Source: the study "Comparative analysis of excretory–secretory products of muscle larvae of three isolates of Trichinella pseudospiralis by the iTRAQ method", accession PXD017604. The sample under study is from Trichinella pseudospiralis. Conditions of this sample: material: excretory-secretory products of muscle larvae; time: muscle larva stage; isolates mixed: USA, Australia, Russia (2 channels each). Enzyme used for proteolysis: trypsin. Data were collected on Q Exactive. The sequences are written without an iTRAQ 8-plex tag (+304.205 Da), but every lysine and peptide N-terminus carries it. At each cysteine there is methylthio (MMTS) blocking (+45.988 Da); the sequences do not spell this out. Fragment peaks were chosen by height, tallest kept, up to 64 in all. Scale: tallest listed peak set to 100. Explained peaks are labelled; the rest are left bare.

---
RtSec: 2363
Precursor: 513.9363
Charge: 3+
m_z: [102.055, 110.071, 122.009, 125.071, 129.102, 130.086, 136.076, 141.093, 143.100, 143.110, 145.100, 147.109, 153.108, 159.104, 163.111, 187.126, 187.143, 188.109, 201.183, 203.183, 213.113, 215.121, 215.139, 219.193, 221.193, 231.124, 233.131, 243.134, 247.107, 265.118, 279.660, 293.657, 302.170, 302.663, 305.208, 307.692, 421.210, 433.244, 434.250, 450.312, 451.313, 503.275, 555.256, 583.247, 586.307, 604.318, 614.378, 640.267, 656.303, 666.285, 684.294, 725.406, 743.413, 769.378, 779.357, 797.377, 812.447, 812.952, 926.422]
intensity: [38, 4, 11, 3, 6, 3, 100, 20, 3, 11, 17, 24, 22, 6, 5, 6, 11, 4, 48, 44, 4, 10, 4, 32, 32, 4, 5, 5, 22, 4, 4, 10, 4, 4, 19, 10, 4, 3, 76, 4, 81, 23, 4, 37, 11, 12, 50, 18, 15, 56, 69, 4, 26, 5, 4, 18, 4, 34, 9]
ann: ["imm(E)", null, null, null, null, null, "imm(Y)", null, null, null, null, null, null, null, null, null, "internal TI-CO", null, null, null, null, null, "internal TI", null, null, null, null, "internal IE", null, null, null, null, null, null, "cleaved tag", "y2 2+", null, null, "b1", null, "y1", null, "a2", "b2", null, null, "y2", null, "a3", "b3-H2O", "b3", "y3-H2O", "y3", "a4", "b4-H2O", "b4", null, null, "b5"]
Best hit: ECTIEYK
Conf.: almost certain, 99%
Other candidates: none
Modified residues: only the fixed ones | Molecular formula: C53[13C]14H110N14[15N]2O20S2 | Theoretical neutral mass: 1538.7934 Da | Share of listed intensity explained: 57% | Cleavages seen: 6 of 6 | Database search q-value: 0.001 | Residues the ladder does not order: none